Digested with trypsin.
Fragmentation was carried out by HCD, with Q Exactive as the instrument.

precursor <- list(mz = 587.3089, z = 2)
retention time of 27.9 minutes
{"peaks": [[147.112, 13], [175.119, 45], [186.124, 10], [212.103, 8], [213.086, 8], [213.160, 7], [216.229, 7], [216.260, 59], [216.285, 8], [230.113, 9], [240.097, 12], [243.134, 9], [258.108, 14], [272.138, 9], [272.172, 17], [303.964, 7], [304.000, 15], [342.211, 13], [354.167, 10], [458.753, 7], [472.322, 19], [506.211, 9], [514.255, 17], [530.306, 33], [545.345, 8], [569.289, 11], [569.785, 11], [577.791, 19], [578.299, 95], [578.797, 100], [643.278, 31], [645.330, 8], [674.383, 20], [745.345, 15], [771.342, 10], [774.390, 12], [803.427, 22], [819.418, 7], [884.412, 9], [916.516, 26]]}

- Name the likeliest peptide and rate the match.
  QELEEEIRK
ID confidence: near certain

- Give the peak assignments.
  - 578.797: prec-NH3++
- 578.299: prec-H2O++
- 916.516: y7
- 803.427: y6
- 674.383: y5
- 514.255: b8++
- 258.108: b2
- 147.112: y1
- 240.097: b2-H2O
- 354.167: b3-NH3
- 243.134: internal-EL
- 230.113: a2
- 545.345: y4
- 458.753: y7++